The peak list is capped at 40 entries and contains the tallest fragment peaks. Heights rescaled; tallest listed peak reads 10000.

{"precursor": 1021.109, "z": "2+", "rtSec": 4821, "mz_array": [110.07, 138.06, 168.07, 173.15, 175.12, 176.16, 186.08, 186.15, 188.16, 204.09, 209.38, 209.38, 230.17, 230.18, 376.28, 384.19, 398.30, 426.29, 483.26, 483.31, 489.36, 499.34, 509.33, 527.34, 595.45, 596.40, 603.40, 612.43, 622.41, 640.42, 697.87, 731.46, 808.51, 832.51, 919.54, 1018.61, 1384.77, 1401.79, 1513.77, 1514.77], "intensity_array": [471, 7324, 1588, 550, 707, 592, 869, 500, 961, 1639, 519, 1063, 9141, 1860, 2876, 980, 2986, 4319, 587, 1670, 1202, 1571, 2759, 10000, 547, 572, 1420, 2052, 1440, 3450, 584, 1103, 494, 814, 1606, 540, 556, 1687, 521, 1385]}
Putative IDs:
1. [TMT6plex]-PVTIPASQVSTQNLK[TMT6plex]: 0.99
Matched intensity: 68%
Bond coverage: 11 of 14
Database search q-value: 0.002
Source protein: Cordon-bleu protein-like 1 (COBLL1, Q53SF7)
Residues: 955-969
Species: Homo sapiens
Order not shown by the fragments: P1-V2, P5-A6, S7-Q8
Annotation:
m/z 376.28: y(1)
m/z 489.36: y(2)
m/z 603.40: y(3)
m/z 731.46: y(4)
m/z 832.51: y(5)
m/z 919.54: y(6)
m/z 1018.61: y(7)
m/z 1401.79: y(11)
m/z 426.29: b(2)
m/z 527.34: b(3)
m/z 640.42: b(4)
m/z 808.51: b(6)
m/z 1384.77: y(11)-NH3
m/z 509.33: b(3)-H2O
m/z 622.41: b(4)-H2O
m/z 398.30: a(2)
m/z 499.34: a(3)
m/z 612.43: a(4)
m/z 384.19: PASQ internal
m/z 483.26: PASQV internal
m/z 230.17: tag ion

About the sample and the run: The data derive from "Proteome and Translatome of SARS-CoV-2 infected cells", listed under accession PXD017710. Sampled organism(s): Homo sapiens. Peptides were generated by digestion with trypsin. Setup: Q Exactive HF, HCD.